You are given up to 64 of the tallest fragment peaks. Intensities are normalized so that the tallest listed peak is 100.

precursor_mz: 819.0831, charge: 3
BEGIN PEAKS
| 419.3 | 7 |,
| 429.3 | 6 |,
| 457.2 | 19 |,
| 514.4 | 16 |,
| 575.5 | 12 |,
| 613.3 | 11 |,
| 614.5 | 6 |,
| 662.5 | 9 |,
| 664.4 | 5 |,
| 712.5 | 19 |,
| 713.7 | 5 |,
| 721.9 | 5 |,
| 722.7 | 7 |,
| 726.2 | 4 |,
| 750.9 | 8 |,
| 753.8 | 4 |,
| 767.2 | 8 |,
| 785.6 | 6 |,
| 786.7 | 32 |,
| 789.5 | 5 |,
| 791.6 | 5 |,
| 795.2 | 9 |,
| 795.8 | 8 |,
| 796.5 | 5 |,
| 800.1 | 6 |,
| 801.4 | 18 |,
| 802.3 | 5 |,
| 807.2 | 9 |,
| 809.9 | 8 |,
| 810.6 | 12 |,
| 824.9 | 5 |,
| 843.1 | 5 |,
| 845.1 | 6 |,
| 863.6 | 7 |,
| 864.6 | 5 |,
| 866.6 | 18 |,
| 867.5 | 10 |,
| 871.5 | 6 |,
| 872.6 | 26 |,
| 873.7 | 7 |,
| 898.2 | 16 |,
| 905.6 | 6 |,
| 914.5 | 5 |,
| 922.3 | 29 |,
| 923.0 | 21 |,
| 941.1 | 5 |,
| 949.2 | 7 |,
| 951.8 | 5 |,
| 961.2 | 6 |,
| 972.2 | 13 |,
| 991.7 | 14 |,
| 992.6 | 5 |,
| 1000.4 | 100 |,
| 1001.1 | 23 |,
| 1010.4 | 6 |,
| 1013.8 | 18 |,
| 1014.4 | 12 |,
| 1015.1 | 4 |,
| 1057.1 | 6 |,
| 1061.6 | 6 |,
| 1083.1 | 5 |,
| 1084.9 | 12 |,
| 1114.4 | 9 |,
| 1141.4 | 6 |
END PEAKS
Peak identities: y19(2+) 1000.4 | y14(2+) 786.7 | y17(2+) 922.3 | y16(2+) 872.6 | b7 712.5 | b4 457.2 | y8 866.6 | b10 1013.8 | b5 514.4 | y5 575.5 | b21(2+) 1084.9 | b6 613.3 | y8 M+1 867.5 | y6 662.5 | y21(2+) 1114.4 | y3 419.3 | y7-H2O 791.6 | b18(2+) 941.1 | b7 M+1 713.7
Suggested sequence: [+27.9949]-TVDIGVVTAEDALNYGFSGVMLR
Est. probability: 85%
Mods: formylation on the N-terminus
Monoisotopic mass: 2454.2101 Da
Precursor error: +7.1 ppm
Explained intensity: 51%
Source protein: NADH dehydrogenase [ubiquinone] iron-sulfur protein 2, mitochondrial (Ndufs2, Q91WD5)
Residues: 272-294
Protein's organism: Mus musculus
Neutral mass: 2454.227 Da

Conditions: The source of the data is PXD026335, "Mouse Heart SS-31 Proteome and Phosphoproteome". Taxonomy: Mus musculus. The sample: material: heart; extract: phosphopeptide enrichment (Fe-IMAC); method: LTQ Orbitrap Velos, CID ion trap MS/MS. The protease here was trypsin. Tandem mass spectra were obtained by CID. Expect fragment mass errors of up to 0.5 m/z.